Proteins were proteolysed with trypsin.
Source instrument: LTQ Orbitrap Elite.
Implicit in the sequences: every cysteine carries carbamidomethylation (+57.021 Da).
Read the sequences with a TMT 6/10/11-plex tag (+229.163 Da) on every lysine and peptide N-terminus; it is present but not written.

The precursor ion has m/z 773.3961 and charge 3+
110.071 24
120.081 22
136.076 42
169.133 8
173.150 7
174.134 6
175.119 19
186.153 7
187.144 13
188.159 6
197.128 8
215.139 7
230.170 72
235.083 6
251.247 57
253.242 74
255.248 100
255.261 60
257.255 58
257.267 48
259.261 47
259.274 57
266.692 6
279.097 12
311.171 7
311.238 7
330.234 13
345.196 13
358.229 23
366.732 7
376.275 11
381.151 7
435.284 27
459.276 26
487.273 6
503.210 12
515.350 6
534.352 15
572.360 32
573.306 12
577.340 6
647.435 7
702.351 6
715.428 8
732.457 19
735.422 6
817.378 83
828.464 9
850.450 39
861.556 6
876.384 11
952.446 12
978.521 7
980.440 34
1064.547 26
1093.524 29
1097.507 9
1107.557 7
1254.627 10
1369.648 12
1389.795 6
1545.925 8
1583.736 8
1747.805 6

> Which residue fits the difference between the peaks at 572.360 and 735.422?
The step is 163.062; tyrosine (Y) has residue mass 163.063 and matches it.

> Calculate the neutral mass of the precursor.
A neutral mass of 2317.166 Da follows from (m/z − 1.00728) × 3.

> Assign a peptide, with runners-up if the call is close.
QTLYDVDFEMDAEKR, confident, 99%

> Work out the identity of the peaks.
Imm-F at 120.08 | Imm-Y at 136.08 | y1 at 175.12 | whole tag at 230.17 | y2^2 at 266.69 | a1 at 330.23 | b1 at 358.23 | y4^2 at 366.73 | b2 at 459.28 | y2-NH3 at 515.35 | b3 at 572.36 | y4-NH3 at 715.43 | y4 at 732.46 | b4 at 735.42 | b5 at 850.45 | y6 at 978.52 | b7 at 1064.55 | y7 at 1107.56 | y8 at 1254.63

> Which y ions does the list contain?
y1, y2, y4, y6, y7 and y8.